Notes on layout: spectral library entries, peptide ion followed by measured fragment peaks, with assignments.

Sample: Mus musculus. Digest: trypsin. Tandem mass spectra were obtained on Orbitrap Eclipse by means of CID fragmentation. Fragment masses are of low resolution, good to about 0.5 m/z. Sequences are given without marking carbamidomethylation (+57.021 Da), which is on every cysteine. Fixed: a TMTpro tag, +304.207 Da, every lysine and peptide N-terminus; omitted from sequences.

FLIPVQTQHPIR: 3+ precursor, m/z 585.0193
1231.72|341 b(8)
1076.69|239 y(9)+i
1075.62|2188 y(9)
1057.64|298 y(9)-H2O
1002.65|419 b(6)
979.24|160
978.58|562 y(8)
901.37|207
879.53|2563 y(7)
874.65|958 b(5)
862.48|450 y(7)-NH3
861.52|267 y(7)-H2O
799.98|163
799.49|410
790.32|332
789.70|478
752.56|163 y(6)+i
751.48|1735 y(6)
733.39|210
691.24|254
685.63|155
684.93|1565 b(9)²⁺
678.56|10000 b(3)
677.46|436
675.90|391
672.07|188
670.98|538
652.19|753
651.36|293
650.42|1217 y(5)
643.43|184
575.97|240
573.33|853
568.15|244
567.46|224
566.47|317 b(2)+i
565.45|3604 b(2)
564.62|291
563.91|765
554.44|210
552.25|378
542.50|162
538.40|8037 y(9)²⁺
537.33|169
529.53|1588 y(9)-H2O²⁺
523.52|225 y(4)+i
522.39|1354 y(4)
521.23|181
478.39|253
452.36|493 b(1)
451.41|594
450.34|236
440.59|302
440.09|248
431.48|994 y(7)-H2O²⁺
408.28|191
404.38|278
388.26|590
385.29|1902 y(3)
376.37|251 y(6)²⁺
339.59|179
325.18|792
261.62|260
197.13|178
Match probability: 99%

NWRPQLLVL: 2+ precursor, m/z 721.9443
1316.78|729
1289.46|225
1288.69|1708
1287.72|9653
1286.71|786
1285.77|657
1284.78|359
1283.79|414
1282.72|964
1281.75|1311
1270.85|268
1213.71|804 b(7)+i
1212.74|981 b(7)
1195.69|172
1156.73|478
1138.63|217
1099.36|164
1082.72|438 b(6)-NH3
1025.30|233
1024.53|610 y(8)
986.41|184
969.45|325 b(5)-NH3
865.83|158
851.19|153
838.43|261 y(7)
813.27|258
761.51|1242 b(3)
745.59|159 b(3)-NH3+i
744.40|515 b(3)-NH3
713.19|2340 p-H2O²⁺
706.10|3479
701.05|170
691.15|246
686.85|306
682.47|179
678.99|158
669.55|163
666.27|176 y(6)-NH3+i
665.44|1721 y(6)-NH3
661.41|189
657.17|892
656.36|10000 b(8)²⁺
648.14|289
642.45|1073
622.90|189
607.02|6406 b(7)²⁺
605.29|159
598.43|500
592.90|1120
577.48|154
551.48|372
550.46|1622 b(6)²⁺
549.51|205
543.36|154
542.36|191
541.79|829
536.34|848
493.80|274
452.37|337
451.38|249
424.51|166
419.57|191
418.83|376
390.44|206
Match probability: 99%

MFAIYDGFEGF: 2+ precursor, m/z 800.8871
1250.49|1859 b(8)+i
1249.62|4758 b(8)
1103.84|1003
1102.49|4487 b(7)
1045.56|3154 b(6)
1004.62|1448
995.98|1068
995.00|950
947.39|1074 y(8)
930.51|6753 b(5)
927.14|3906
919.39|1733
918.62|1162
890.37|966
871.11|2649
870.50|2917
849.55|1648
834.32|4211 y(7)
829.65|990
813.90|3999
792.00|2517 p-H2O²⁺
788.66|1477
785.87|1504
784.67|1537
783.34|1180
782.76|1121
780.17|3513
768.50|2681 b(4)+i
767.54|8516 b(4)
765.94|1895
764.97|1707
760.81|989
747.08|946
745.09|1288
743.48|1002
741.76|964
735.31|1934
734.58|1221
727.14|943
726.21|1691
718.31|10000
709.27|1036
698.47|1083
689.89|6631
686.78|1146
671.28|4790 y(6)
669.24|989
665.57|946
663.79|1167
661.44|1177
654.42|2108 b(3)
639.29|1157
638.41|1544
626.07|1367
625.37|7886
612.28|1615
551.83|3364
548.55|4983
523.30|1044
451.43|2549
436.29|1440 b(1)
352.12|1349 y(3)
334.24|1161
277.14|1183
Match probability: 99%

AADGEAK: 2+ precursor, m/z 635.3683
1143.52|292
1116.15|246
1114.67|10000
1113.41|508
1112.40|197
1111.48|159
1110.49|289
1109.53|423
1108.55|401
1097.56|529
1096.40|250
1040.55|1144
1038.50|126
965.46|505
894.45|908 y(6)
875.12|191
874.21|236
864.44|154
837.71|141
823.55|512 y(5)
822.34|145
819.40|514 b(6)
810.36|380
809.40|368
808.41|357
749.38|629 b(5)+i
748.37|1106 b(5)
747.27|165
719.36|103
709.33|266 y(4)+i
708.40|2588 y(4)
693.33|200
626.92|101
626.38|1207 p-H2O²⁺
614.17|376
608.98|246
604.43|115
603.28|543
577.30|206
562.39|2407 b(3)
522.62|1324
521.35|450
462.13|206
461.14|348
460.28|318
451.29|454 y(1)
447.52|431
388.17|107
376.26|704 b(1)
348.27|153 a(1)
305.32|154
230.13|262
Match probability: 95%